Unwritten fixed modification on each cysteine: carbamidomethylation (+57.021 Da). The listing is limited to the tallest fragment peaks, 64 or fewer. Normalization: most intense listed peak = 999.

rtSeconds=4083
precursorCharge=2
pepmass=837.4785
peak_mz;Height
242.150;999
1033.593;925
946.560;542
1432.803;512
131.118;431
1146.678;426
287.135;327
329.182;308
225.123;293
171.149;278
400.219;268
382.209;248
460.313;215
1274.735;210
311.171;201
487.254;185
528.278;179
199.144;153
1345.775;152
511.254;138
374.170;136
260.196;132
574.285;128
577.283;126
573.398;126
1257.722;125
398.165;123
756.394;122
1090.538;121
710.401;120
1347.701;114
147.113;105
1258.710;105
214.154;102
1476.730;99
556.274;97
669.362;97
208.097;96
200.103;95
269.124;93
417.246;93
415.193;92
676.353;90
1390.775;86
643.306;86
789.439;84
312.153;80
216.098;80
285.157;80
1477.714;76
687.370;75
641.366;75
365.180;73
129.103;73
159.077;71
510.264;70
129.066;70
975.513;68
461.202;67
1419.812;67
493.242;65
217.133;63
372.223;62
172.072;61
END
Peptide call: LQSAQISPFELSIIK, 99%
Calculated monoisotopic mass: 1672.9400 Da | Error: +1.5 ppm | Backbone bonds with an ion: 10 of 14 | Observed mass: 1672.942 Da | Order not shown by the fragments: L1-Q2, P8-E10, S12-I13
Peak assignments: 242.150 = b2, 1033.593 = y9, 946.560 = y8, 1432.803 = y13, 1146.678 = y10, 287.135 = int QSA, 329.182 = b3, 225.123 = b2-NH3, 400.219 = b4, 382.209 = b4-H2O, 460.313 = y4, 1274.735 = y11, 311.171 = b3-H2O, 487.254 = int PFEL, 528.278 = b5, 1345.775 = y12, 511.254 = b5-NH3, 374.170 = int PFE, 260.196 = y2, 574.285 = int PFELS, 573.398 = y5, 147.113 = y1, 214.154 = a2, 200.103 = int AQ, 269.124 = int QSA-H2O, 415.193 = int QSAQ, 312.153 = b3-NH3, 216.098 = int QS, 687.370 = int PFELSI, 641.366 = b6, 129.103 = y1-H2O, 159.077 = int SA, 510.264 = b5-H2O, 461.202 = int SPFE, 372.223 = a4
Likely interfering peptide: VVEGSLDWLVTEAEK [z=2] - 199.144 = b2, 577.283 = y5, 676.353 = y6, 789.439 = y7, 975.513 = y8, 1090.538 = y9, 1476.730 = y13

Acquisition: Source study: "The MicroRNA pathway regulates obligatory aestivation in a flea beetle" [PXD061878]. The material is from Psylliodes chrysocephalus. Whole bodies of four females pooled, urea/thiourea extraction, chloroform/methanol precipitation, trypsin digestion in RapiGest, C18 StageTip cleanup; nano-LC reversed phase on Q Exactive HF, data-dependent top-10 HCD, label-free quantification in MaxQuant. Sample details: material: whole body, adult females (pool of 4). Digest: trypsin. Precursor fragmentation: HCD.